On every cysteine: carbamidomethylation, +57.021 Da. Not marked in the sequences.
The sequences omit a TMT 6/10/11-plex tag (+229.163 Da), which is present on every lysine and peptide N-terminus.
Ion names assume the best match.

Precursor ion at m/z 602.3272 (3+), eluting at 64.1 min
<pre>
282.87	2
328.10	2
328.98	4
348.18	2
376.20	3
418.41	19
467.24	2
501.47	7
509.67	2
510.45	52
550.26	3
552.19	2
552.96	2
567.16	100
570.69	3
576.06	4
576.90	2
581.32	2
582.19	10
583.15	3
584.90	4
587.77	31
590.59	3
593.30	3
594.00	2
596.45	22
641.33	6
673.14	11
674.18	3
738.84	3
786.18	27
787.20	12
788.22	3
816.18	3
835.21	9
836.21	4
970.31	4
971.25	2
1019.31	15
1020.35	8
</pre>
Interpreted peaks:
835.21,y7
418.41,y7++
1019.31,y9
510.45,y9++
567.16,y10++
328.98,b1
673.14,b4
786.18,b5
970.31,b7
596.45,p-H2O+++
787.20,b5 iso1
836.21,y7 iso1
971.25,b7 iso1
1020.35,y9 iso1
Best hit: VPSCIPSPGQIQHR [very high]
Modifications: only the fixed ones
Calculated mass: 1803.9617 Da
Backbone bonds with an ion: 4 of 13
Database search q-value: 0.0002
From protein: SLAIN motif-containing protein 1 (Slain1, Q68FF7)
Residues: 444-457
Order not shown by the fragments: P2-C4, P6-S7, P8-R14

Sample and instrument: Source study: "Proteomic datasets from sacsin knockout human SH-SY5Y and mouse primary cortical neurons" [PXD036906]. Sampled organism(s): Mus musculus. The sample was digested using trypsin. Peptide fragmentation: CID. Expect fragment mass errors of up to 0.5 m/z.